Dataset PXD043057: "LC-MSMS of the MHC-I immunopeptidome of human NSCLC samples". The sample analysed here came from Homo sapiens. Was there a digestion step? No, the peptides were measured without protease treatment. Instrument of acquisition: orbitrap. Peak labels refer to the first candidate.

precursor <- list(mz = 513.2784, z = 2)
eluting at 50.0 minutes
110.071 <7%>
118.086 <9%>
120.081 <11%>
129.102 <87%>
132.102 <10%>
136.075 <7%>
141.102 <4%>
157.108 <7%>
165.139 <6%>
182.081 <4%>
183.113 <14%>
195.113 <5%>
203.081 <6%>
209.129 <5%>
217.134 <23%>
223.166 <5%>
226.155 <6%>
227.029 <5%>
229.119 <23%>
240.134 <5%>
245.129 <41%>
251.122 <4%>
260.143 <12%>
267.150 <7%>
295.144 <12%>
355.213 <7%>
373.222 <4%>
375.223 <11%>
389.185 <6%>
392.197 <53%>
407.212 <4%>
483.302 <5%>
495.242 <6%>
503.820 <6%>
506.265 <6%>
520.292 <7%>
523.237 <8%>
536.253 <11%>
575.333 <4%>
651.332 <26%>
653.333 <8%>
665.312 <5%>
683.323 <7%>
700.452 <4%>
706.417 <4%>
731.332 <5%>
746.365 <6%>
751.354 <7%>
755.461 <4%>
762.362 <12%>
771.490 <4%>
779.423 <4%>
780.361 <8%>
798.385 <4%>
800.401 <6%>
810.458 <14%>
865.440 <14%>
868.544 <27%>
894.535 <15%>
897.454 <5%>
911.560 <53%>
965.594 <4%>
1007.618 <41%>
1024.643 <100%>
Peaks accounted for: no ion series assigned
First choice: no peptide assigned
Neutral mass: 1024.542 Da